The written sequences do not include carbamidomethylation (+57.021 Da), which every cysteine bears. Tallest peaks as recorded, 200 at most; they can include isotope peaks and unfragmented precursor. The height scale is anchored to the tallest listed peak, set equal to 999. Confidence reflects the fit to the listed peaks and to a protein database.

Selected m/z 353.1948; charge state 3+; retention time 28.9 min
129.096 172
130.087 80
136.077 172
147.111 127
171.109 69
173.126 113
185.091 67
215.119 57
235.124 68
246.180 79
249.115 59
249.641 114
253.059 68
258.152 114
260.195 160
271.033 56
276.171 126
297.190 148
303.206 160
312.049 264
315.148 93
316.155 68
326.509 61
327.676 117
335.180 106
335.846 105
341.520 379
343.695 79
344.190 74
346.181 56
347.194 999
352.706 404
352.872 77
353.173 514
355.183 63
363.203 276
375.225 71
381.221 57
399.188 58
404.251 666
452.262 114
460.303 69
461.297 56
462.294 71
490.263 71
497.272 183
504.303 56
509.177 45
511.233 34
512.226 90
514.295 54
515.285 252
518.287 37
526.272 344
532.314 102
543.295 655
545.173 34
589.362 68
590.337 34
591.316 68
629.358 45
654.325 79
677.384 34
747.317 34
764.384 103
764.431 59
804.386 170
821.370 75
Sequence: KFSYQTGVK
ID confidence: 99%
Elemental formula: C49H76N12O14
Mass error: +2.1 ppm
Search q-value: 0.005
Order taken from the database: K1-F2
Interpreted peaks: y1 147.111; y2 246.180; y3 303.206; y4 404.251; y5 532.314; b2 276.171; b3 363.203; b4 526.272; b5 654.325; y1-NH3 130.087; y5-H2O 514.295; y5-NH3 515.285; y7-H2O 764.384; b3-NH3 346.181; precursor-H2O+++ 347.194; imm(Y) 136.077

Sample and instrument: The material is from Arabidopsis thaliana. For digestion, trypsin was used. The measurements were made on TripleTOF 5600.